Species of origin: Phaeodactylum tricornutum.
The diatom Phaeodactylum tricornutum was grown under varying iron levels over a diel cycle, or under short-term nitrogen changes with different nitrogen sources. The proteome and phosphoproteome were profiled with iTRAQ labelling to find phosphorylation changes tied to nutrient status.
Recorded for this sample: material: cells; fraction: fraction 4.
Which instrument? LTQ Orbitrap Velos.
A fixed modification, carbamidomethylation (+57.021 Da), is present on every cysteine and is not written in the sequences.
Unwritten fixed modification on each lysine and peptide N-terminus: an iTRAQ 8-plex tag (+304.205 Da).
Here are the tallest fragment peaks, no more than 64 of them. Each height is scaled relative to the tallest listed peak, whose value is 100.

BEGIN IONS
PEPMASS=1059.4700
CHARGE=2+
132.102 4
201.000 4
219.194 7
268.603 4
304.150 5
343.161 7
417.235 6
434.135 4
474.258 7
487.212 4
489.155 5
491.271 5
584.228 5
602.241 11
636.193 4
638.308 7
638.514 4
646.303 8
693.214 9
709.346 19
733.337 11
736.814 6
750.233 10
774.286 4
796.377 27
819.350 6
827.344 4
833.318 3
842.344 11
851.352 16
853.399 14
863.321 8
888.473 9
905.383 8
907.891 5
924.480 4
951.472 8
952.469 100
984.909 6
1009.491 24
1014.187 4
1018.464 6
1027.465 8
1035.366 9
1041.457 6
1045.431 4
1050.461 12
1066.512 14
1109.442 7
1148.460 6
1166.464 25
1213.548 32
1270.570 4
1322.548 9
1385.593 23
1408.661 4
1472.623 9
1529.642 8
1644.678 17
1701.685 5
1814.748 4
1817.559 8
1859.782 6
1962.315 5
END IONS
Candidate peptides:
1. GEM[Oxidation]ASGVGGM[Oxidation]GDSGDGLGDI (0.99)
Theoretical neutral mass: 2116.9196 Da | Error: +2.8 ppm | Intensity explained: 69% | Bonds covered: 17 of 19 | Observed mass: 2116.925 Da
Assigned peaks: 132.102: y1, 304.150: y3, 417.235: y4, 474.258: y5, 646.303: y7, 733.337: y8, 905.383: y10, 1109.442: y12, 1166.464: y13, 1322.548: y15, 491.271: b2, 638.308: b3, 709.346: b4, 796.377: b5, 853.399: b6, 952.469: b7, 1009.491: b8, 1066.512: b9, 1213.548: b10, 1270.570: b11, 1385.593: b12, 1472.623: b13, 1529.642: b14, 1644.678: b15, 1701.685: b16, 1045.431: y12-CH4SO, 1148.460: y13-H2O, 888.473: b7-CH4SO, 924.480: a7, 1027.465: precursor-CH4SO++, 1050.461: precursor-H2O++, 343.161: GDGL internal